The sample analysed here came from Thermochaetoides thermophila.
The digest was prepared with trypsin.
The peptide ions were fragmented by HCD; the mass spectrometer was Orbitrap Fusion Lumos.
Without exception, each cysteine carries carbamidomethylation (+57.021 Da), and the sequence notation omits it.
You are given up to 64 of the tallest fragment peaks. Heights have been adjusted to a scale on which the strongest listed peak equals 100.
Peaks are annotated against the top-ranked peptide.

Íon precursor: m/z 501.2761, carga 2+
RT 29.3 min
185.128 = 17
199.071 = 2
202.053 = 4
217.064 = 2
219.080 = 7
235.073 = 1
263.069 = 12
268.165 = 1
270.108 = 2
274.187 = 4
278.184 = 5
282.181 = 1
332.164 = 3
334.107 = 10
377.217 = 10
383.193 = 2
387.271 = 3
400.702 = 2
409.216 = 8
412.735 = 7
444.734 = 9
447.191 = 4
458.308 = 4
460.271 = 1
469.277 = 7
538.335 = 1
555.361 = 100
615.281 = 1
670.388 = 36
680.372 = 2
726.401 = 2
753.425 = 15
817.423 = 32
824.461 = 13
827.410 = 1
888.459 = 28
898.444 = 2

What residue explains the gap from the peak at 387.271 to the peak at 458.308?
Difference 71.037, in line with alanine (A) (residue mass 71.037).

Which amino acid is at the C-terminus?
Arginine (R)

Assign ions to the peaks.
274.187 y2 +VR, 387.271 y3 +L, 458.308 y4 +A, 555.361 y5 +P, 278.184 y5²⁺, 670.388 y6 +D, 817.423 y7 +M(+15.99), 409.216 y7²⁺, 888.459 y8 +A, 444.734 y8²⁺, 185.128 b2 +IA, 332.164 b3 +M(+15.99), 447.191 b4 +D, 615.281 b6 +PA, 538.335 y5-NH3, 753.425 y7-CH4SO, 377.217 y7-CH4SO²⁺, 400.702 y7-NH3²⁺, 824.461 y8-CH4SO, 412.735 y8-CH4SO²⁺, 268.165 b3-CH4SO, 383.193 b4-CH4SO, 469.277 p-CH4SO²⁺, 219.080 int. AM(+15.99), 235.073 int. M(+15.99)D-CO, 263.069 int. M(+15.99)D, 282.181 int. PAL, 334.107 int. AM(+15.99)D

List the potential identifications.
IAM(+15.99)DPALVR, probability 0.99

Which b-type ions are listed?
b2, b3, b4 and b6.

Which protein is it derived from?
NADH-ubiquinone oxidoreductase B15 subunit (CTHT_0024350, G0S5C8, Chaetomium thermophilum), residues 9 to 17.

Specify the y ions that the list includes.
y2, y3, y4, y5, y6, y7 and y8.

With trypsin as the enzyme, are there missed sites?
Missed sites: 0.